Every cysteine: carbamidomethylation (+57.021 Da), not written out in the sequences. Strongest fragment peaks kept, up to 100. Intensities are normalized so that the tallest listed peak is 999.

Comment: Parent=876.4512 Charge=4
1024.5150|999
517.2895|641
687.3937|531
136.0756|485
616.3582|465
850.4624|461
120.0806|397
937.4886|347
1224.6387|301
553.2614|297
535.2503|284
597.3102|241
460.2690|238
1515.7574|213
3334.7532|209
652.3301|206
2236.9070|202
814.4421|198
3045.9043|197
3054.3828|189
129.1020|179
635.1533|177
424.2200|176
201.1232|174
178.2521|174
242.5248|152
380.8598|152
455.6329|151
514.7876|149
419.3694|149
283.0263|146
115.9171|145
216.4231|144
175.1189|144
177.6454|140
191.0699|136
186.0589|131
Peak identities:
175.1189 → y1 +R
460.2690 → y3 +WV
517.2895 → y4 +G
616.3582 → y5 +V
687.3937 → y6 +A
850.4624 → y7 +Y
937.4886 → y8 +S
1024.5150 → y9 +S
1224.6387 → y11 +SL
1515.7574 → y14 +SGF
553.2614 → b6-H2O
652.3301 → b7-H2O
597.3102 → b12-H2O²⁺
201.1232 → int(SL)
120.0806 → F immonium
136.0756 → Y immonium
Interpretation: ESGPSLVKPSQTLSLTCTTSGFSLSSYAVGWVR
Probability: 90%
Modifications: only the fixed ones; Formula: C154H244N40O51S; Calculated mass: 3501.7450 Da; Share of listed intensity explained: 63%; Bond coverage: 10 of 32; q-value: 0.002; Precursor neutral mass: 3501.776 Da; Residues the ladder does not order: E1-T19, S20-F22, S23-L24, W31-V32

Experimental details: For digestion, trypsin was used. The mass spectrometer used for acquisition was Q Exactive.